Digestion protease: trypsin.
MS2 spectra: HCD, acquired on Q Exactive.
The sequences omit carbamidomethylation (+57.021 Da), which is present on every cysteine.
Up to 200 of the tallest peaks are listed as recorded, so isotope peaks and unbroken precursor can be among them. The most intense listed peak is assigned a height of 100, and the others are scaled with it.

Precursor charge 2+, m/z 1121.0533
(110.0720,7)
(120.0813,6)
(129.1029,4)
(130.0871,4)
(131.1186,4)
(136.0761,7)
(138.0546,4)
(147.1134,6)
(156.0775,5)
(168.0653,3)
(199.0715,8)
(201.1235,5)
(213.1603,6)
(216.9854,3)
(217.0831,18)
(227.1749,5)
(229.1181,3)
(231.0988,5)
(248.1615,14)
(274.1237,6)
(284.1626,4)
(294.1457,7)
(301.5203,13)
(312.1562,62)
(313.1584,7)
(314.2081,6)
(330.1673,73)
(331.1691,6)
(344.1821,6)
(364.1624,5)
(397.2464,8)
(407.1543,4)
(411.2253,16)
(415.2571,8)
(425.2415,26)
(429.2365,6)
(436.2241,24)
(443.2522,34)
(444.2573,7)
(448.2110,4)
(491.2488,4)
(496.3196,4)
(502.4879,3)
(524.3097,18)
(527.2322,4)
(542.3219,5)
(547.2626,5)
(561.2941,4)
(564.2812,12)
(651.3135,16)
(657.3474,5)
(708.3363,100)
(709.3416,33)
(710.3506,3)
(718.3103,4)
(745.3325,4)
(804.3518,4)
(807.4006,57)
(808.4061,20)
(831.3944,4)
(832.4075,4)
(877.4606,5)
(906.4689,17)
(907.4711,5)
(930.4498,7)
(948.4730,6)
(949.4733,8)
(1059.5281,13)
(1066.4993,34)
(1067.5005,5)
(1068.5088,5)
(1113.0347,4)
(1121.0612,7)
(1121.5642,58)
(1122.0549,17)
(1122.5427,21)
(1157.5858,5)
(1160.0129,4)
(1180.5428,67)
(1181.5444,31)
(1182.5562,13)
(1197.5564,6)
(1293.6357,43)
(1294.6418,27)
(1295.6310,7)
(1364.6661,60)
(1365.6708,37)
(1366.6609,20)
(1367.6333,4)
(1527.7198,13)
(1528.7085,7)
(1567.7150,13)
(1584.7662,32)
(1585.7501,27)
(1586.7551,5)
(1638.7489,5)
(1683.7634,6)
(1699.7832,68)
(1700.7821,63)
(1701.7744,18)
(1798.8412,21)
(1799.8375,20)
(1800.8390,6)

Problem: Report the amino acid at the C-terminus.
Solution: The residue is lysine (K).

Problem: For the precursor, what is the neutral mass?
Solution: 2240.092 Da, found by subtracting 1.00728 from the m/z and multiplying the difference by 2.

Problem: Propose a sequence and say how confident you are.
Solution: ESILVN(deam)GYALNCVVGSQGMTK [99%]

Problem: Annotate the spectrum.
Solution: 708.3363 y7 | 330.1673 b3 | 1699.7832 y16 | 1180.5428 y11 | 1700.7821 y16 M+1 | 312.1562 b3-18 | 1364.6661 y13 | 807.4006 y8 | 1293.6357 y12 | 1365.6708 y13 M+1 | 443.2522 b4 | 1066.4993 y10 | 709.3416 y7 M+1 | 1584.7662 y15 | 1181.5444 y11 M+1 | 1294.6418 y12 M+1 | 425.2415 b4-18 | 436.2241 y4 | 1798.8412 y17 | 1799.8375 y17 M+1 | 808.4061 y8 M+1 | 1701.7744 y16 M+2 | 217.0831 b2 | 524.3097 b5-18 | 906.4689 y9 | 651.3135 y6 | 248.1615 y2 | 1567.7150 y15-17 | 1182.5562 y11 M+2 | 1527.7198 y14 | 564.2812 y5 | 415.2571 a4 | 199.0715 b2-18 | 136.0761 imm Y | 444.2573 b4 M+1 | 313.1584 b3-18 M+1 | 930.4498 b9-18 | 331.1691 b3 M+1 | 147.1134 y1 | 213.1603 internal LV | 948.4730 b9 | 1800.8390 y17 M+2 | 314.2081 internal SIL | 227.1749 internal IL | 1068.5088 y10 M+2 | 1157.5858 b11-18 | 547.2626 y5-17 | 542.3219 b5 | 657.3474 b6 | 907.4711 y9 M+1 | 201.1235 internal SI | 1067.5005 y10 M+1 | 130.0871 y1-17 | 407.1543 internal N(deam)GYA | 129.1029 y1-18 | 710.3506 y7 M+2

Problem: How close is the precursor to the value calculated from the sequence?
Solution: A theoretical m/z of 1121.0481 puts the error at +4.6 ppm.

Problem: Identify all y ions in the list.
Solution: y1, y2, y4, y5, y6, y7, y8, y9, y10, y11, y12, y13, y14, y15, y16 and y17.

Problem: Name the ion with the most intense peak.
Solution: The ion y7 gives the peak at m/z 708.3363; it corresponds to the last 7 residues (GSQGMTK), charge 1+.

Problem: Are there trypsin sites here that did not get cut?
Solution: No missed sites.